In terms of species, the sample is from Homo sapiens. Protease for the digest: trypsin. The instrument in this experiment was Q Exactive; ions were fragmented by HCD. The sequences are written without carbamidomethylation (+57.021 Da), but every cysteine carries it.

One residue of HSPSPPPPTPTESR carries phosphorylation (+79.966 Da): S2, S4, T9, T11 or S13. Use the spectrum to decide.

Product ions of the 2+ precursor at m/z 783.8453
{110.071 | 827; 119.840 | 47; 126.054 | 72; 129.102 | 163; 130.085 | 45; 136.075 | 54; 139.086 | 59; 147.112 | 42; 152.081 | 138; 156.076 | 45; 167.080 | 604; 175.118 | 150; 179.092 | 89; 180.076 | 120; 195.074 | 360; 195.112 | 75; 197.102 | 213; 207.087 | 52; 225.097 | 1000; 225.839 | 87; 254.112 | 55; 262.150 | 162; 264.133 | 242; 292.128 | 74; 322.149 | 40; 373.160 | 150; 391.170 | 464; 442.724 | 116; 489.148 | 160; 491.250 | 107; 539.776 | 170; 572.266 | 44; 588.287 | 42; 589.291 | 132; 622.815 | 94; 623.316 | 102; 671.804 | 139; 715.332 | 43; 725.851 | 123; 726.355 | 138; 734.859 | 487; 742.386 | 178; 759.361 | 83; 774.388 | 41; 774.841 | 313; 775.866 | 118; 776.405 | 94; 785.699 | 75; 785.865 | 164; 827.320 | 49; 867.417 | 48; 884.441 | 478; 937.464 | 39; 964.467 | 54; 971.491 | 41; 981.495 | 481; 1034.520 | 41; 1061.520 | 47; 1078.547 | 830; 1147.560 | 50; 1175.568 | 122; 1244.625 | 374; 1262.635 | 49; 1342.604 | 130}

When tested against b2 at 225.097, y12++ at 671.804 and y12 at 1342.604, the placement at S4 holds and the placement at S2 does not. The modification must be on S4, not on T9, to fit b4 at 489.148, y8 at 884.441 and y9 at 981.495. Ion(s) b4 at 489.148, y8 at 884.441 and y9 at 981.495: match for S4, no match for T11. The site is S4, and the peptide is written HSPS(ph)PPPPTPTESR.

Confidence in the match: confident
Peak assignments: 225.097 b2 | 1078.547 y10 | 110.071 immonium H | 734.859 precursor-H3PO4++ | 981.495 y9 | 884.441 y8 | 391.170 b4-H3PO4 | 1244.625 y12-H3PO4 | 774.841 precursor-H2O++ | 197.102 a2 | 539.776 y10++ | 262.150 y2 | 489.148 b4 | 175.118 y1 | 671.804 y12++ | 589.291 y5 | 1342.604 y12 | 442.724 y8++ | 491.250 y9++ | 623.316 y12-H3PO4++ 13C | 622.815 y12-H3PO4++ | 195.112 PP internal | 964.467 y9-NH3 | 207.087 b2-H2O | 1147.560 y11-H3PO4 | 867.417 y8-NH3 | 1061.520 y10-NH3 | 572.266 y5-NH3 | 322.149 b3